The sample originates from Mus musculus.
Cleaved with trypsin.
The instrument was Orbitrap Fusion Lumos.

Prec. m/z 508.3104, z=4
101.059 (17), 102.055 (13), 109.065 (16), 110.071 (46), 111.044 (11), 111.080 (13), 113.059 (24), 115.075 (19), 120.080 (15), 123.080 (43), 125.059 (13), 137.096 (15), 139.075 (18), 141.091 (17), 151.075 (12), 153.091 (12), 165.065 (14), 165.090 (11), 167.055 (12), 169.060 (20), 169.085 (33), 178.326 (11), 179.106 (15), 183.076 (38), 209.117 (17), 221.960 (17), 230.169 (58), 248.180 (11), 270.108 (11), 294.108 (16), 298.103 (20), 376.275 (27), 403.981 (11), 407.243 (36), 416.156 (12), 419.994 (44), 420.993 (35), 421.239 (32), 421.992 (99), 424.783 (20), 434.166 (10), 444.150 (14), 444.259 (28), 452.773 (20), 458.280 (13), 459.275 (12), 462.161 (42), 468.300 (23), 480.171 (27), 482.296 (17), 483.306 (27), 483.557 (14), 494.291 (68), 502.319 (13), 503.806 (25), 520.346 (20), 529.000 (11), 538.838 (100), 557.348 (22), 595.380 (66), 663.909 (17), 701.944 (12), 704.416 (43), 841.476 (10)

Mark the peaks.
376.275 -> y1 | 424.783 -> y3++ | 482.296 -> y4++ | 538.838 -> y5++ | 595.380 -> y6++ | 663.909 -> y7++ | 458.280 -> b1 | 557.348 -> b2 | 704.416 -> b3 | 841.476 -> b4 | 421.239 -> b4++ | 503.806 -> p-H2O++++ | 110.071 -> imm H | 120.080 -> imm F | 230.169 -> tag ion

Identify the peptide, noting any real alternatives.
1. (tmt)-K(succ)VFHILDK(tmt)DK(tmt) - 0.90

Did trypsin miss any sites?
1 altogether: after K8.

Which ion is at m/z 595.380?
The identity of the m/z 595.380 peak is y6++: the last 6 residues (ILDKDK), charge 2+.

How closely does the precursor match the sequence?
The theoretical m/z is 508.3118, which gives an error of -2.7 ppm.

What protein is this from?
Parvalbumin alpha (Pvalb, P32848), residues 46 to 55.